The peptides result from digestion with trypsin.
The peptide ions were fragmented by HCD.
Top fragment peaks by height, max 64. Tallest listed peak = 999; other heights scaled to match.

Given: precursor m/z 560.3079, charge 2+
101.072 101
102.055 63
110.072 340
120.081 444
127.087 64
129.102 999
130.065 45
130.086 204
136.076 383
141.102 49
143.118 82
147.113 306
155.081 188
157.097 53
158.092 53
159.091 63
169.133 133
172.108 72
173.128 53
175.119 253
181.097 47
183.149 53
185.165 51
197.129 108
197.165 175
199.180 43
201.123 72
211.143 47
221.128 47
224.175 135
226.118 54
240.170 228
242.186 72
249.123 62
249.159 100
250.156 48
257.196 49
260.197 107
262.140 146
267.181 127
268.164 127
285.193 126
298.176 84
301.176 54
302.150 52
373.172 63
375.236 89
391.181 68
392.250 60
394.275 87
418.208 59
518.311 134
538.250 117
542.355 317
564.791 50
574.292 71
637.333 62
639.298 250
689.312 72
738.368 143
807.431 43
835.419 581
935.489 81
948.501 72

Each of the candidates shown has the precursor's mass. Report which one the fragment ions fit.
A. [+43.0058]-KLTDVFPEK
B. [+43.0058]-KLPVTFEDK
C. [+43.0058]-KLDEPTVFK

Best fit: B

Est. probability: 99%
Peaks accounted for:
m/z 147.113: y1
m/z 262.140: y2
m/z 391.181: y3
m/z 538.250: y4
m/z 639.298: y5
m/z 738.368: y6
m/z 835.419: y7
m/z 948.501: y8
m/z 172.108: b1
m/z 285.193: b2
m/z 129.102: y1-H2O
m/z 130.086: y1-NH3
m/z 373.172: y3-H2O
m/z 267.181: b2-H2O
m/z 268.164: b2-NH3
m/z 257.196: a2
m/z 298.176: internal PVT
m/z 689.312: internal PVTFED
m/z 102.055: E immonium
m/z 120.081: F immonium